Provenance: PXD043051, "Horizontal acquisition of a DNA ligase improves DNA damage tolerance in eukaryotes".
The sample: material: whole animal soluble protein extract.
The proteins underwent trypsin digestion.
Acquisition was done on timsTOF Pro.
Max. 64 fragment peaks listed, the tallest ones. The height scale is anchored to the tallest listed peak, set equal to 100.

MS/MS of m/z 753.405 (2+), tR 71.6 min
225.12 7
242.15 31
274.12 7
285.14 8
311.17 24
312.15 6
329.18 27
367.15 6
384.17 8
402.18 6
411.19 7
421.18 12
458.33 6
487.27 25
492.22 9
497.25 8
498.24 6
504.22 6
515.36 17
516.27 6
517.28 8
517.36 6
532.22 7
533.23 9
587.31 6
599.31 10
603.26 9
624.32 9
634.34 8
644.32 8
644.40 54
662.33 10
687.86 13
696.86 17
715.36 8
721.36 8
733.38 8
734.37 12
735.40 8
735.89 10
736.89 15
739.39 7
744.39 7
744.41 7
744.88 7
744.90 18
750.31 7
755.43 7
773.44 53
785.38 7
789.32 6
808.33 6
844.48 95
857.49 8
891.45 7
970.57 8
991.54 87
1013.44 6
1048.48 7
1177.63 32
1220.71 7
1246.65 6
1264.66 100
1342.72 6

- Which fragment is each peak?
  m/z 458.33: y4
m/z 515.36: y5
m/z 644.40: y6
m/z 773.44: y7
m/z 844.48: y8
m/z 991.54: y9
m/z 1177.63: y10
m/z 1264.66: y11
m/z 696.86: y12++
m/z 242.15: b2
m/z 329.18: b3
m/z 662.33: b5
m/z 733.38: b6
m/z 1048.48: b9
m/z 755.43: y7-H2O
m/z 487.27: y9-H2O++
m/z 1246.65: y11-H2O
m/z 624.32: y11-NH3++
m/z 687.86: y12-H2O++
m/z 225.12: b2-NH3
m/z 311.17: b3-H2O
m/z 312.15: b3-NH3
m/z 497.25: b4-H2O
m/z 498.24: b4-NH3
m/z 644.32: b5-H2O
m/z 715.36: b6-H2O
m/z 634.34: a5
m/z 744.39: parent-H2O++
m/z 744.88: parent-NH3++
m/z 274.12: SW internal
m/z 384.17: QSW-H2O internal
m/z 402.18: QSW internal
m/z 421.18: SWF internal

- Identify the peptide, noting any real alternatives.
  LQSWFAEEGLVVK - 99%

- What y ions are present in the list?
  y4, y5, y6, y7, y8, y9, y10, y11 and y12.

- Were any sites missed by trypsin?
  No missed cleavages.

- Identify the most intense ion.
  m/z 1264.66 is labelled y11, which refers to the last 11 residues (SWFAEEGLVVK), charge 1+.

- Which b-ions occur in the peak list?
  b2, b3, b5, b6 and b9.